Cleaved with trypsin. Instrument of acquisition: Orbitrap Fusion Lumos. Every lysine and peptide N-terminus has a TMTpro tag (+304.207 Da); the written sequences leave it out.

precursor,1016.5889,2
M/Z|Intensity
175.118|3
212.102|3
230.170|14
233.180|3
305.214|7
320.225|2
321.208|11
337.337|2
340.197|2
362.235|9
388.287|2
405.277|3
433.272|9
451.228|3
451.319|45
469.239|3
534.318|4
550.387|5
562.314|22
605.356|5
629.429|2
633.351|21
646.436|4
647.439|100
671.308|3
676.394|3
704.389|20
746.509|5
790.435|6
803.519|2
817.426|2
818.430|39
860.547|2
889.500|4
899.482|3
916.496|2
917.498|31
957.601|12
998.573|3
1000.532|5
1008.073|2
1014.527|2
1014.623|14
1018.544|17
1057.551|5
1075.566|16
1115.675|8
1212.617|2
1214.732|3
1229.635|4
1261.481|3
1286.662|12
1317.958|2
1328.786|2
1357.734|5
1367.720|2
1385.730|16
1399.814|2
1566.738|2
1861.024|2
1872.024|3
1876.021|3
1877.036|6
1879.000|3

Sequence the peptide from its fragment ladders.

The precursor ion (m/z 1016.5889, charge 2+) has a neutral mass of 2031.163 Da.

Series: y; read from: C-terminus; start: water plus a proton (19.018):
y1 451.319: +432.301 = K(+304.21)
y2 550.387: +99.068 = V
y3 647.439: +97.052 = P
y4 746.509: +99.070 = V
y ion 860.547: +114.038 = maybe N, or G + G
y ion 957.601: +97.054 = P
y ion 1014.623: +57.022 = G
y ion 1115.675: +101.052 = T
y ion 1214.732: +99.057 = V
y ion 1328.786: +114.054 = N
y ion 1399.814: +71.028 = A
Between the last y ion and the whole peptide (MH+): 632.36 = residues left unassigned

b ladder (N-terminus first), start = proton (1.007):
b1 362.235: +361.228 = G with the terminal +304.21
b2 433.272: +71.037 = A
b3 562.314: +129.042 = E
b4 633.351: +71.037 = A
b5 704.389: +71.038 = A
b6 818.430: +114.041 = N
b7 917.498: +99.068 = V
b8 1018.544: +101.046 = T
b9 1075.566: +57.022 = G
b11 1229.635: +154.069 = a gap, perhaps G + P
b12 1286.662: +57.027 = G
b13 1385.730: +99.068 = V
Mass difference, last b ion to MH+ minus H2O: 628.43 = residues left unassigned

b 1229.635 plus y 860.547 differs from the neutral mass plus two protons by 57.00 = G

The peptide in the match is GAEAANVTGPGGVPVK, at 2031.161 Da by calculation.

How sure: almost certain, 99%
Labelled peaks: 212.10 int GPG, 305.21 tag ion, 362.24 b1, 405.28 a2, 433.27 b2, 451.32 y1, 534.32 a3, 550.39 y2, 562.31 b3, 605.36 a4, 629.43 y3-H2O, 633.35 b4, 647.44 y3, 676.39 a5, 704.39 b5, 746.51 y4, 790.44 a6, 818.43 b6, 860.55 y6, 889.50 a7, 899.48 b7-H2O, 917.50 b7, 957.60 y7, 1000.53 b8-H2O, 1008.07 p-NH3++, 1014.62 y8, 1018.54 b8, 1057.55 b9-H2O, 1075.57 b9, 1115.68 y9, 1212.62 b11-NH3, 1214.73 y10, 1229.64 b11, 1286.66 b12, 1328.79 y11, 1357.73 a13, 1367.72 b13-H2O, 1385.73 b13, 1399.81 y12